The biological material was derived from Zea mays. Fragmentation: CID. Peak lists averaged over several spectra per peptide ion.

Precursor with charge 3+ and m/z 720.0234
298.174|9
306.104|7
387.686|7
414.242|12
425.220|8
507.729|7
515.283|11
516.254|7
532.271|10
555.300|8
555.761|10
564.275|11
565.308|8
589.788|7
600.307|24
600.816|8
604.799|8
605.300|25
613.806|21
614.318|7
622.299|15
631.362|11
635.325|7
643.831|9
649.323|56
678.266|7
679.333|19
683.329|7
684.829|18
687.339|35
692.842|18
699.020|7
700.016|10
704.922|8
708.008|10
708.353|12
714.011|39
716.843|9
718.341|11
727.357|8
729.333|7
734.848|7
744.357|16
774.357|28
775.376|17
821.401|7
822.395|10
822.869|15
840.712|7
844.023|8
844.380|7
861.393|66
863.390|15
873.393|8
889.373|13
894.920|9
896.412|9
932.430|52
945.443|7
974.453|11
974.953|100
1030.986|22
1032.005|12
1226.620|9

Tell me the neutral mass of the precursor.
2157.048 Da, which is the difference m/z − 1.00728 multiplied by 3.

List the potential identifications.
PISAM(ox)RPSPSSVASSGDTAAPR
Estimated confidence: 99%

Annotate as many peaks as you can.
298.174 (b3) | 306.104 (int(SAM(ox))) | 387.686 (y8²⁺) | 414.242 (y4) | 507.729 (y11-NH3²⁺) | 515.283 (y5) | 516.254 (b5) | 555.761 (b11-NH3²⁺) | 564.275 (b11²⁺) | 604.799 (b12-H2O²⁺) | 605.300 (b12-NH3²⁺) | 613.806 (b12²⁺) | 614.318 (b12²⁺ iso1) | 649.323 (b13²⁺) | 687.339 (y7) | 692.842 (b14²⁺) | 714.011 (p-H2O³⁺) | 727.357 (b15-H2O²⁺) | 734.848 (y16-H2O²⁺) | 774.357 (y8) | 822.395 (b17²⁺) | 844.380 (y9-NH3) | 861.393 (y9) | 932.430 (y10) | 974.453 (y20²⁺) | 1030.986 (y21²⁺) | 1226.620 (b12)

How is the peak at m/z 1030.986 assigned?
What appears at m/z 1030.986 is y21²⁺, namely the last 21 residues (ISAMRPSPSSVASSGDTAAPR), charge 2+.

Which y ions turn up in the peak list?
y4, y5, y7, y8, y9, y10, y20 and y21.

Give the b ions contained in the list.
b3, b5, b11, b12, b13, b14 and b17.